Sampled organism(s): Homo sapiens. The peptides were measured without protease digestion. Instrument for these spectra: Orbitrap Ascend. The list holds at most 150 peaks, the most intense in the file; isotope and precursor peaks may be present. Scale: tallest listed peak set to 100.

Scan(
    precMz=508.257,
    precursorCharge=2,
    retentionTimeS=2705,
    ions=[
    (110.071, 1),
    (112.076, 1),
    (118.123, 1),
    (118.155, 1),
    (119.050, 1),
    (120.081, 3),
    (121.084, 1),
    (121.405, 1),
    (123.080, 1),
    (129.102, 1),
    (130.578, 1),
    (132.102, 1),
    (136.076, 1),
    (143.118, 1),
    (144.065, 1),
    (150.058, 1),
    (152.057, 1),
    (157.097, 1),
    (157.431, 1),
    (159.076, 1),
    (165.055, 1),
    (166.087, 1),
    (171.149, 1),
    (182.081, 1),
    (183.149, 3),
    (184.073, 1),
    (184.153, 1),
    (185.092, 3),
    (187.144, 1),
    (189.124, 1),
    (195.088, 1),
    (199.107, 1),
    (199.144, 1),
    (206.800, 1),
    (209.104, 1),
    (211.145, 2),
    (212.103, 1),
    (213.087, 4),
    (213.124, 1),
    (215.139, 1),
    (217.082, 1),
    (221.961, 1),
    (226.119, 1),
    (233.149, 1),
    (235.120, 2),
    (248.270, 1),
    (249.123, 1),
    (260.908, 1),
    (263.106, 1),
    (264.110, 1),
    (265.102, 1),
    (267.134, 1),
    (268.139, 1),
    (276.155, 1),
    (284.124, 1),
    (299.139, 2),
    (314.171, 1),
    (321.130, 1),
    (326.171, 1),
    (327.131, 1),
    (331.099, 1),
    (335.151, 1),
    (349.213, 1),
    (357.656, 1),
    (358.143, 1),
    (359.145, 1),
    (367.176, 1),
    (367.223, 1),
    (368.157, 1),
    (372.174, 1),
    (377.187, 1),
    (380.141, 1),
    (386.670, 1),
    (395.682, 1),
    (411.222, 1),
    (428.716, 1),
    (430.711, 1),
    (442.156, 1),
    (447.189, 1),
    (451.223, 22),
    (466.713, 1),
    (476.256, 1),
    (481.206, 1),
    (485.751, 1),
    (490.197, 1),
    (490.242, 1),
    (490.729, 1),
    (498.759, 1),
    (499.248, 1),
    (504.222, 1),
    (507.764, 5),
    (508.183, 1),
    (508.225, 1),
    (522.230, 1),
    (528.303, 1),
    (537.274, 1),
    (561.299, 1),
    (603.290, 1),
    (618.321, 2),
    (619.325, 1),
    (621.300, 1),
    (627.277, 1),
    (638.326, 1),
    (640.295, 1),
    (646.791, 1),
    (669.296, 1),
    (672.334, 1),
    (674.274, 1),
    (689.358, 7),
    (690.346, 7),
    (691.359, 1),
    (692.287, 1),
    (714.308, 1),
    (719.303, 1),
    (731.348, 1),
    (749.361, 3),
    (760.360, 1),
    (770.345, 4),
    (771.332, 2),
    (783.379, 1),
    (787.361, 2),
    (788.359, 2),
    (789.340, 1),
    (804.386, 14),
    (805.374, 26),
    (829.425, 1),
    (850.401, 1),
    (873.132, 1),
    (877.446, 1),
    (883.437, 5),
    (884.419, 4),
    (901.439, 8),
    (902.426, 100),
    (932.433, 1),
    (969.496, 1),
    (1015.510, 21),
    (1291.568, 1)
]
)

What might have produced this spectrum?
1. LPDERESGL, 99%

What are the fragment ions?
132.102 (y1), 189.124 (y2), 276.155 (y3), 561.299 (y5), 690.346 (y6), 805.374 (y7), 902.426 (y8), 211.145 (b2), 326.171 (b3), 884.419 (b8), 672.334 (y6-H2O), 787.361 (y7-H2O), 183.149 (a2), 499.248 (precursor-H2O 2+), 1015.510 (precursor), 185.092 (internal PD-CO), 213.087 (internal PD), 217.082 (internal ES), 627.277 (internal PDERE), 714.308 (internal PDERES), 184.153 (a2 isotope)
Further peaks fit a co-eluting peptide: LPDANRDTL (2+, m/z 507.77): 233.149 (y2), 618.321 (y5), 689.358 (y6), 804.386 (y7), 883.437 (b8), 901.439 (y8)